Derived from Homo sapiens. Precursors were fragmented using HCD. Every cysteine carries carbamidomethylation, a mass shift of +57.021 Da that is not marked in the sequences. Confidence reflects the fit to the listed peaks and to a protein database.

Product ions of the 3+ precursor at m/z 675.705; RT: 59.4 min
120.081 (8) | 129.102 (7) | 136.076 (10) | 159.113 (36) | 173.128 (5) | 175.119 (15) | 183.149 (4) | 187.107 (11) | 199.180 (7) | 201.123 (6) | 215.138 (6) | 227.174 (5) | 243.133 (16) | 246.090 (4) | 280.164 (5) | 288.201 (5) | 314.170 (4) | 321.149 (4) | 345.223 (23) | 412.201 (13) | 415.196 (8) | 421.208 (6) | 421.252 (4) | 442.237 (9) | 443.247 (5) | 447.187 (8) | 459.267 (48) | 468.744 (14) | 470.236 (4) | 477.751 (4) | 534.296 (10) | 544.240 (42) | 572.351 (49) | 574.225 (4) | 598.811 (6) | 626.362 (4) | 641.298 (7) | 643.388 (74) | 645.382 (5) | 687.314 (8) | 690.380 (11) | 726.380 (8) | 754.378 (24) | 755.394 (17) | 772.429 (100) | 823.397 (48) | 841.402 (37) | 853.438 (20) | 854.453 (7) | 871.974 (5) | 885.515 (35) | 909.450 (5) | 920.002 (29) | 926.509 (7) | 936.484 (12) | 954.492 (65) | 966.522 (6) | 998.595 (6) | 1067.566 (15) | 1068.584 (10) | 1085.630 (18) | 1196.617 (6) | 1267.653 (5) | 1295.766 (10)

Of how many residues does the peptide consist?
The peptide is 19 residues long.

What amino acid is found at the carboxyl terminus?
R, arginine.

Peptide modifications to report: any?
None to report.

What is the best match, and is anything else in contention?
SVPPGYEPISLLEALNGLR, high, 99%

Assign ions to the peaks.
175.119 y(1) +R, 288.201 y(2) +L, 345.223 y(3) +G, 459.267 y(4) +N, 572.351 y(5) +L, 643.388 y(6) +A, 772.429 y(7) +E, 885.515 y(8) +L, 998.595 y(9) +L, 1085.630 y(10) +S, 1295.766 y(12) +PI, 920.002 y(17)²⁺, 187.107 b(2) +SV, 442.237 y(4)-NH3, 626.362 y(6)-NH3, 159.113 a(2), 173.128 internal IS-CO, 199.180 internal LL-CO, 201.123 internal IS, 215.138 internal LE-CO, 227.174 internal LL, 243.133 internal LE, 314.170 internal LEA, 415.196 internal PPGY, 443.247 internal SLLE, 447.187 internal PGYE, 544.240 internal PPGYE, 136.076 immonium Y

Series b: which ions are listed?
b2.